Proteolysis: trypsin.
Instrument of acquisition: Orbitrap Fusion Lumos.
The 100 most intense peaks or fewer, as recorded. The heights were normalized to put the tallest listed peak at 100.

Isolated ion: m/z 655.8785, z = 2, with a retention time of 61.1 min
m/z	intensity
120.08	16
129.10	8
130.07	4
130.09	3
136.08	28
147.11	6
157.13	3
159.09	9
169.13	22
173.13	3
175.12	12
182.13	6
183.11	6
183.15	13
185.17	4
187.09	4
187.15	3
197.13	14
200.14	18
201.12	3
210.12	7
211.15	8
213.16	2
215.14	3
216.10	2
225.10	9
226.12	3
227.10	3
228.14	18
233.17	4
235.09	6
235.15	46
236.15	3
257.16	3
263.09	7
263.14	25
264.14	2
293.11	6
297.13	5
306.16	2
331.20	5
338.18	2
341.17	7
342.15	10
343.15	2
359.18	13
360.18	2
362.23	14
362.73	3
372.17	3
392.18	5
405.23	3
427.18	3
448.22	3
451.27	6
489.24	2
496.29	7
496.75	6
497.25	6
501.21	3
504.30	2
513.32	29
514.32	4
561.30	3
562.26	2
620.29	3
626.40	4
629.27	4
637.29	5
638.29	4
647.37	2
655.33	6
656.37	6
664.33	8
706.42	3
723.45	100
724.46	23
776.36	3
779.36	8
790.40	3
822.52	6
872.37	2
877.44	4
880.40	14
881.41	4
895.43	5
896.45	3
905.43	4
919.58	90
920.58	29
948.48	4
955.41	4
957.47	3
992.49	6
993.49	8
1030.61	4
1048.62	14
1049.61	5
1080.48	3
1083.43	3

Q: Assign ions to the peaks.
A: {"175.12": "y1", "513.32": "y4", "626.40": "y5", "723.45": "y6", "362.23": "y6++", "822.52": "y7", "919.58": "y8", "1048.62": "y9", "263.14": "b2", "392.18": "b3", "489.24": "b4", "496.29": "y4-NH3", "706.42": "y6-NH3", "1030.61": "y9-H2O", "235.15": "a2", "647.37": "parent-NH3++", "169.13": "internal PV-CO", "183.15": "internal PL-CO", "197.13": "internal PV", "211.15": "internal PL", "226.12": "internal PQ", "227.10": "internal EP", "293.11": "internal YE", "136.08": "Y immonium", "236.15": "a2 M+1", "264.14": "b2 M+1", "362.73": "y6++ M+1", "514.32": "y4 M+1", "724.46": "y6 M+1", "920.58": "y8 M+1", "1049.61": "y9 M+1"}

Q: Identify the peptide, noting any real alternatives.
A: VYEPVPLPQIR (prob. 99%)